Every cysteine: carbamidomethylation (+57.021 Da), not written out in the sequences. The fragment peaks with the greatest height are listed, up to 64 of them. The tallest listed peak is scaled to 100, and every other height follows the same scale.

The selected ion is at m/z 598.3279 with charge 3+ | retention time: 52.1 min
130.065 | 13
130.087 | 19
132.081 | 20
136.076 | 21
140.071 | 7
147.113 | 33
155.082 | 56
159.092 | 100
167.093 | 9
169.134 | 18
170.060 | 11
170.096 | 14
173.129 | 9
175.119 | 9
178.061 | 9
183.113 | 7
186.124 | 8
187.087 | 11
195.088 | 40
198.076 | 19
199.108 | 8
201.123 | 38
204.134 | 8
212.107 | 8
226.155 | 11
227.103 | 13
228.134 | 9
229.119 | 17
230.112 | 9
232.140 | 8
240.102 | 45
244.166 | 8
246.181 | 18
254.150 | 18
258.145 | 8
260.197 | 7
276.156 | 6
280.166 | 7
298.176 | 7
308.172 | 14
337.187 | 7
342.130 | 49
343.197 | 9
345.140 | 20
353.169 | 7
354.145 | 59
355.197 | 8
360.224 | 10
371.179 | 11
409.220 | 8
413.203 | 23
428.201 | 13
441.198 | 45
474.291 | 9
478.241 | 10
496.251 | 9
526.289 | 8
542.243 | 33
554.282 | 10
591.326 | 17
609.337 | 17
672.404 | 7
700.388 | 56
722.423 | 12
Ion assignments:
y1: 147.113
y2: 260.197
y4: 474.291
y6: 700.388
b2: 195.088
b3: 308.172
b4: 409.220
b5: 496.251
b6: 609.337
b7: 722.423
y1-NH3: 130.087
b5-H2O: 478.241
b6-H2O: 591.326
a2: 167.093
int PED: 342.130
int PEDV: 441.198
int PEDVI: 554.282
immonium W: 159.092
Assignment: GHITSILNAWPEDVIK - 99%
PTMs: none; Chemical formula: C82H129N21O24; Mass error: +5.5 ppm; Protein: Malic enzyme (ME1, A0A3Q2LP79); Species: Equus caballus; Residues whose order the peaks leave open: G1-H2, N8-W10, P11-E12, D13-V14

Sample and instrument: Taxon: Equus caballus. Conditions of this sample: material: synovial fluid; health: osteoarthritis; extract: ProteoMiner low-abundance protein enrichment, on-bead tryptic digest. The protein sample was treated with trypsin for digestion. Recorded on Q Exactive.